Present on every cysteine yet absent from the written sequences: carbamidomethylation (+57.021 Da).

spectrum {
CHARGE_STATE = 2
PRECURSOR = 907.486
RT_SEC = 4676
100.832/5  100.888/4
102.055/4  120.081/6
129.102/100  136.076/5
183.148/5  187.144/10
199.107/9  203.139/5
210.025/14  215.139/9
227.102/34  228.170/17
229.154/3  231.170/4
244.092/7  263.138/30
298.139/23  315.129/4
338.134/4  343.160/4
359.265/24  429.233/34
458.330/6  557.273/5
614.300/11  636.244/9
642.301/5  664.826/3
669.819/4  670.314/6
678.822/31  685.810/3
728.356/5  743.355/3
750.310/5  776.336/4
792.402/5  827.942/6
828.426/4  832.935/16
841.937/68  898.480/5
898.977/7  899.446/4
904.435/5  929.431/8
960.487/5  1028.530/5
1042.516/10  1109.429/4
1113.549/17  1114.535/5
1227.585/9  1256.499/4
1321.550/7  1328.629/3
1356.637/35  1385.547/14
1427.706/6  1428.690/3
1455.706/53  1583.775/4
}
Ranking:
1. TLENERGELANEVKVL - 0.99
Chemical formula: C77H132N22O28
Bond coverage: 9 of 15
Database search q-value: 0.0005
Organism: Homo sapiens
Precursor neutral mass: 1812.957 Da
Order not shown by the fragments: T1-L2, E3-E8
Identified fragments: {"y2": 231.170, "y3": 359.265, "y4": 458.330, "b2": 215.139, "b8": 929.431, "b9": 1042.516, "b10": 1113.549, "b10²⁺": 557.273, "b11": 1227.585, "b11²⁺": 614.300, "b12": 1356.637, "b12²⁺": 678.822, "b13": 1455.706, "b13²⁺": 728.356, "b14²⁺": 792.402, "b15²⁺": 841.937, "b12-H2O²⁺": 669.819, "b12-NH3²⁺": 670.314, "b15-H2O²⁺": 832.935, "a2": 187.144, "a13": 1427.706, "p-H2O²⁺": 898.480, "p-NH3²⁺": 898.977, "VK internal": 228.170, "EN internal": 244.092, "ANE internal": 315.129, "NEV internal": 343.160, "immonium E": 102.055}

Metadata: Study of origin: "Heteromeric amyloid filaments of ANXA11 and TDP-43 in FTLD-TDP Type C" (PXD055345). Species sampled: Homo sapiens. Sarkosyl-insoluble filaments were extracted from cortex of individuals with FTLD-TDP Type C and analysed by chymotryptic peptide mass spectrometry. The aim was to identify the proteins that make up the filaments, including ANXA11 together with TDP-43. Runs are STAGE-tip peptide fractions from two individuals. Conditions of this sample: material: prefrontal cortex, sarkosyl-insoluble filament extract; clinical group: FTLD-TDP type C; extract: sarkosyl-insoluble, chymotrypsin digest; fraction: 2. The protein sample was treated with chymotrypsin for digestion. Instrument: Q Exactive Plus, HCD.